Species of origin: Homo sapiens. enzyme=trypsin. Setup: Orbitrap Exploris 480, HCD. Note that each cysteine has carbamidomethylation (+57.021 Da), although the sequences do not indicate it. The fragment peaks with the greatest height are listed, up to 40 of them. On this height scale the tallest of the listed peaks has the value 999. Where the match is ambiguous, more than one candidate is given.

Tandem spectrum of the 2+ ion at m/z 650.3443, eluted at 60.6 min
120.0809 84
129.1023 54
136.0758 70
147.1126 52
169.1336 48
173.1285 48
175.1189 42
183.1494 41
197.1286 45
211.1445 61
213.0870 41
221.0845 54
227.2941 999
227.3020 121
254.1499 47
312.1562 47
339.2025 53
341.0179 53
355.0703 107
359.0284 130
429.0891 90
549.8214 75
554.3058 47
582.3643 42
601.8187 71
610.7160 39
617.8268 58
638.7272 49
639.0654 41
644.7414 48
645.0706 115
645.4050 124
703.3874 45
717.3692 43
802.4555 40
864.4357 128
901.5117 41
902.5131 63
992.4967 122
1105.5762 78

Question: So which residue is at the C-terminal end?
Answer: Residue: arginine (R).

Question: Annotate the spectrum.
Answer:
immonium F: 120.08
immonium Y: 136.08
y1: 175.12
y5: 554.31
y10^2: 601.82
y6: 717.37
y7: 864.44
y8: 992.50
y9: 1105.58

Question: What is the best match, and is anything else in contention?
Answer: PPLQFYPQGPR
Match probability: 99%

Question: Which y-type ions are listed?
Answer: y1, y5, y6, y7, y8, y9 and y10.

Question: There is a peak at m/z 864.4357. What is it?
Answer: The ion observed at m/z 864.4357 is y7. It represents the last 7 residues (FYPQGPR), charge 1+.

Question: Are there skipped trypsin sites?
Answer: No, none.